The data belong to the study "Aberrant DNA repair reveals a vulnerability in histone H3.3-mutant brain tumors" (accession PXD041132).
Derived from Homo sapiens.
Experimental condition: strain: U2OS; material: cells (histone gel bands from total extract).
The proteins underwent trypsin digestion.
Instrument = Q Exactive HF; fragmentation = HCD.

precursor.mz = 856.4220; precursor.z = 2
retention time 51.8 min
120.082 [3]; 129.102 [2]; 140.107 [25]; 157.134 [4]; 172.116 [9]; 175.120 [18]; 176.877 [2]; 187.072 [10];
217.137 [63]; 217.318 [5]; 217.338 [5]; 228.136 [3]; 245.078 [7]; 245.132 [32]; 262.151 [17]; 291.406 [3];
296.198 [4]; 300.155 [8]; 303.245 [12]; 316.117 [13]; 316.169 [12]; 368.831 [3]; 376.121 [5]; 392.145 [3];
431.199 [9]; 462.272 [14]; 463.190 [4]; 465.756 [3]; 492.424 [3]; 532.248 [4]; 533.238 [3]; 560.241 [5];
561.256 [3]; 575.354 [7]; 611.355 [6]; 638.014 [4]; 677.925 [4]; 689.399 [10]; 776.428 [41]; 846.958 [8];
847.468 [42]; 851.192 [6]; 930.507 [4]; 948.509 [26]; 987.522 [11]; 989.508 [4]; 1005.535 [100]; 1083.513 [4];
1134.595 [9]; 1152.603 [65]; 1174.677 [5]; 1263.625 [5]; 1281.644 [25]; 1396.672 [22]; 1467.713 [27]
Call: MLADEFGTASNIK[+72.0211]SR, 0.75
Interpreted peaks:
120.082 [3] (imm. F); 129.102 [2] (unknown); 140.107 [25] (unknown); 157.134 [4] (unknown); 172.116 [9] (unknown); 175.120 [18] (y1); 176.877 [2] (unknown); 187.072 [10] (internal AD);
217.137 [63] (a2); 217.318 [5] (unknown); 217.338 [5] (unknown); 228.136 [3] (internal NI); 245.078 [7] (internal DE); 245.132 [32] (b2); 262.151 [17] (y2); 291.406 [3] (unknown);
296.198 [4] (unknown); 300.155 [8] (internal LAD); 303.245 [12] (unknown); 316.117 [13] (internal ADE); 316.169 [12] (b3); 368.831 [3] (unknown); 376.121 [5] (unknown); 392.145 [3] (internal DEF);
431.199 [9] (b4); 462.272 [14] (y3); 463.190 [4] (unknown); 465.756 [3] (y8-H2O^2+); 492.424 [3] (unknown); 532.248 [4] (a5); 533.238 [3] (unknown); 560.241 [5] (b5);
561.256 [3] (unknown); 575.354 [7] (y4); 611.355 [6] (unknown); 638.014 [4] (unknown); 677.925 [4] (unknown); 689.399 [10] (y5); 776.428 [41] (y6); 846.958 [8] (unknown);
847.468 [42] (y7); 851.192 [6] (unknown); 930.507 [4] (y8-H2O); 948.509 [26] (y8); 987.522 [11] (y9-H2O); 989.508 [4] (unknown); 1005.535 [100] (y9); 1083.513 [4] (unknown);
1134.595 [9] (y10-H2O); 1152.603 [65] (y10); 1174.677 [5] (unknown); 1263.625 [5] (y11-H2O); 1281.644 [25] (y11); 1396.672 [22] (y12); 1467.713 [27] (y13)